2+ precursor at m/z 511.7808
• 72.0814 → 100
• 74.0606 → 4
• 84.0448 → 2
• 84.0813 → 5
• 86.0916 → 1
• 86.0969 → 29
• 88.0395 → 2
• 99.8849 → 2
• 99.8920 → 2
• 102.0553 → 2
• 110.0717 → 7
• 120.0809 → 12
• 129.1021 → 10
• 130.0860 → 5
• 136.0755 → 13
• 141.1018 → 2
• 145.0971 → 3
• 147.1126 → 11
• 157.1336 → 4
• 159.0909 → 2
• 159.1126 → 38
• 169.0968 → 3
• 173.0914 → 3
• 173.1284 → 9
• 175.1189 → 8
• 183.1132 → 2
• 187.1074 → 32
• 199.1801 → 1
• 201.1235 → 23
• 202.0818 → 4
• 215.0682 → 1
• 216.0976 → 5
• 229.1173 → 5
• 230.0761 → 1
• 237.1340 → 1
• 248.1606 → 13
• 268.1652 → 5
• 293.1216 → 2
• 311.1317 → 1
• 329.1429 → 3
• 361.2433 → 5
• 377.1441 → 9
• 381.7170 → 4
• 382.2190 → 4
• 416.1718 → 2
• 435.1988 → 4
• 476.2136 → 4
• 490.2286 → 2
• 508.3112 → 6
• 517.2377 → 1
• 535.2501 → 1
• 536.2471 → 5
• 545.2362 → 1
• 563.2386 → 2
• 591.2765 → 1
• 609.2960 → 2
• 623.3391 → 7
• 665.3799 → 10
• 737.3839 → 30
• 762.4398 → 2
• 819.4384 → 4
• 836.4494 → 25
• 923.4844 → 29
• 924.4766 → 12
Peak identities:
- 72.0814: V immonium
- 74.0606: T immonium
- 84.0813: K-17 immonium
- 86.0969: L/I immonium
- 88.0395: D immonium
- 120.0809: F immonium
- 129.1021: y1-18
- 130.0860: y1-17
- 147.1126: y1
- 159.1126: a2
- 169.0968: b2-18
- 187.1074: b2
- 202.0818: int ND-28
- 230.0761: int ND
- 248.1606: y2
- 268.1652: b3-18
- 329.1429: int VND
- 361.2433: y3
- 377.1441: int NDF
- 476.2136: int VNDF
- 490.2286: int NDFI
- 508.3112: y4
- 623.3391: y5
- 737.3839: y6
- 836.4494: y7
- 923.4844: y8
ID: VSVNDFITK
Match confidence: 0.99
Modifications: none
Theoretical neutral mass: 1021.5444 Da
Error: +2.6 ppm
Share of listed intensity explained: 72%
Backbone bonds with an ion: 8 of 8
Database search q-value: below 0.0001
Taxon: Nasonia vitripennis
Order taken from the database: none

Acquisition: The material is from Nasonia vitripennis. The protease used was trypsin. Acquisition instrument: Q Exactive HF.